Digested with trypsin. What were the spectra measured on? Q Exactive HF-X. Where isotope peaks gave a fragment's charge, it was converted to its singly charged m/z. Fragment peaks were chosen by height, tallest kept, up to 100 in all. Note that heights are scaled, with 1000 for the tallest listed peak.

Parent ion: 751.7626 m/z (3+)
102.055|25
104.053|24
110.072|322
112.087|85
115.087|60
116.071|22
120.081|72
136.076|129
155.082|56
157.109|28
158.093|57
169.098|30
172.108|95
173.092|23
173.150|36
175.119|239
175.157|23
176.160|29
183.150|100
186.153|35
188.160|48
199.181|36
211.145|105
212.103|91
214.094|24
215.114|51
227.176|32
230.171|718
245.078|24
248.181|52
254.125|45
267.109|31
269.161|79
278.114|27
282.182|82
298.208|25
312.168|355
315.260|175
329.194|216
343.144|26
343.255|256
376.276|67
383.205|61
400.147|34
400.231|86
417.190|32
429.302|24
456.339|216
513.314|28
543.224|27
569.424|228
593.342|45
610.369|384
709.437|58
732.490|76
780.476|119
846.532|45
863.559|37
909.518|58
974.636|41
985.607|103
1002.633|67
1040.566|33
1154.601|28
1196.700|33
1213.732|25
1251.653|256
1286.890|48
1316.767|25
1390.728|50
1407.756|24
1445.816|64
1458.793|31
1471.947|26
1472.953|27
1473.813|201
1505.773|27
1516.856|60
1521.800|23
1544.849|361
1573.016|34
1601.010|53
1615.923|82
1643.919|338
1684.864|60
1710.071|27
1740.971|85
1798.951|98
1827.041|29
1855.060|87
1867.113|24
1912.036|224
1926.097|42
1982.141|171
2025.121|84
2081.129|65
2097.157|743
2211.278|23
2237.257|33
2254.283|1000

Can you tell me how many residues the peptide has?
18 amino acid residues.

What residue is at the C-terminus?
R, that is, arginine.

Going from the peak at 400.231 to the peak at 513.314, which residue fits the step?
Measured gap 113.083 versus residue mass 113.084: a match to leucine or isoleucine (L/I).

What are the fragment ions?
y1 +R at 175.119, y3 +PG at 329.194, y4 +A at 400.231, y5 +L at 513.314, y6 +P at 610.369, y7 +V at 709.437, y8 +A at 780.476, y9 +E at 909.518, y10 +M at 1040.566, y11 +N at 1154.601, y12 +P at 1251.653, y13 +R at 1407.756, y14 +N at 1521.800, y15 +Y at 1684.864, b1 +[+229.1629]-I at 343.255, b2 +L at 456.339, b3 +I at 569.424, b4 +Y at 732.490, b5 +N at 846.532, b6 +R at 1002.633, b8 +PN at 1213.732, b10 +ME at 1473.813, b11 +A at 1544.849, b12 +V at 1643.919, b13 +P at 1740.971, y1-H2O at 157.109, y1-NH3 at 158.093, y2-NH3 at 215.114, y3-NH3 at 312.168, y4-NH3 at 383.205, y6-NH3 at 593.342, y13-NH3 at 1390.728, b6-NH3 at 985.607, b8-NH3 at 1196.700, a1 at 315.260, a6 at 974.636, a10 at 1445.816, a11 at 1516.856, a12 at 1615.923, PG internal at 155.082, AP internal at 169.098, PL-CO internal at 183.150, LI-CO internal at 199.181, PL internal at 211.145, PN internal at 212.103, LI internal at 227.176, YN internal at 278.114, PLA internal at 282.182, PNM internal at 343.144, PNMEA internal at 543.224, imm(E) at 102.055, imm(M) at 104.053, imm(R-NH3) at 112.087, imm(Y) at 136.076, intact tag at 230.171

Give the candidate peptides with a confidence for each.
[+229.1629]-ILIYNRPNMEAVPLAPGR (99%)

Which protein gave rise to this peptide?
Acyl-CoA synthetase short-chain family member 3, mitochondrial (ACSS3, Q9H6R3), residues 252 to 269.